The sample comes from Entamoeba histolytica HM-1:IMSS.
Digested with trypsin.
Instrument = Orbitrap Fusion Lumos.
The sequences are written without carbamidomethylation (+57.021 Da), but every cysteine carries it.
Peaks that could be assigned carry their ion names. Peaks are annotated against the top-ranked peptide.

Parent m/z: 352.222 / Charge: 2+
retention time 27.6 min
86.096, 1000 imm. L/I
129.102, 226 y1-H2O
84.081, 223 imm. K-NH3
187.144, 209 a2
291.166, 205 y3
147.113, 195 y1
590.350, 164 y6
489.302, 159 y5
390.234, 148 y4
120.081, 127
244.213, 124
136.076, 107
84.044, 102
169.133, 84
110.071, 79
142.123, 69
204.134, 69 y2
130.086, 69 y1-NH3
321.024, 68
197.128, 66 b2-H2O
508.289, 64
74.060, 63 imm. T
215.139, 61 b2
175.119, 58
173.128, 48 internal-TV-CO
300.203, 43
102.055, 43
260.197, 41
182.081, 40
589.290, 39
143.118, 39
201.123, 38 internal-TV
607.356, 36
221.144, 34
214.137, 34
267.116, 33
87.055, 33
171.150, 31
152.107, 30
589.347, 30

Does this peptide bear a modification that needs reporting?
No reportable modification.

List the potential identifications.
LTVVSGK
Probability: 99%

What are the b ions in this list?
b2.

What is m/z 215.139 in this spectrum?
m/z 215.139 is b2: the first 2 residues (LT), charge 1+.

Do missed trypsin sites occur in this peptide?
It has none.